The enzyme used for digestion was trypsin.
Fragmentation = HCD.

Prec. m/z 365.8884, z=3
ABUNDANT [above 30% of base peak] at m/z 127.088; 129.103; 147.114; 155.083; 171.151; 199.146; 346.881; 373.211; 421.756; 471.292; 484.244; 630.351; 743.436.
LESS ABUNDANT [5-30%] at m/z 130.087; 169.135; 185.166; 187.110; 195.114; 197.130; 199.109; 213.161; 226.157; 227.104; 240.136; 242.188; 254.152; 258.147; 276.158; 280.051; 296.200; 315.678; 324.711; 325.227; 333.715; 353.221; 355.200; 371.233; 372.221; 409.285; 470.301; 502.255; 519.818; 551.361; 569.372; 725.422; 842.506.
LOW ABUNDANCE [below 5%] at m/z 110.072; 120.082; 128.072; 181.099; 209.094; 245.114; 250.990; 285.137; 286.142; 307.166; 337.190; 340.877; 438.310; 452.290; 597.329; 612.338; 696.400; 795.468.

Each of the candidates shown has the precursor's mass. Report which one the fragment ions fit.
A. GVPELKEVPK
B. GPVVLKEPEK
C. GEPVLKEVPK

Pick B, GPVVLKEPEK. The b and y ion matches total 5 for A, 16 for B and 2 for C.

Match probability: 99%
Peak labels: y_1 = 147.114, y_2 = 276.158, y_3 = 373.211, y_3(2+) = 187.110, y_4 = 502.255, y_5 = 630.351, y_5(2+) = 315.678, y_6 = 743.436, y_6(2+) = 372.221, y_7 = 842.506, y_7(2+) = 421.756, y_8(2+) = 471.292, y_9(2+) = 519.818, y_9(3+) = 346.881, b_2 = 155.083, b_3 = 254.152, b_4 = 353.221, y_1-H2O = 129.103, y_1-NH3 = 130.087, y_2-H2O = 258.147, y_3-H2O = 355.200, y_4-H2O = 484.244, y_5-H2O = 612.338, y_5-NH3(2+) = 307.166, y_6-H2O = 725.422, a_2 = 127.088, a_3 = 226.157, a_4 = 325.227, internal-PV-CO = 169.135, internal-VV-CO = 171.151, internal-VL-CO = 185.166, internal-PV = 197.130, internal-EP-CO = 199.109, internal-VV = 199.146, internal-EP-H2O = 209.094, internal-VL = 213.161, internal-EP = 227.104, internal-LK = 242.188, internal-PVV = 296.200, internal-LKE = 371.233, internal-PVVL = 409.285, internal-VLKE = 470.301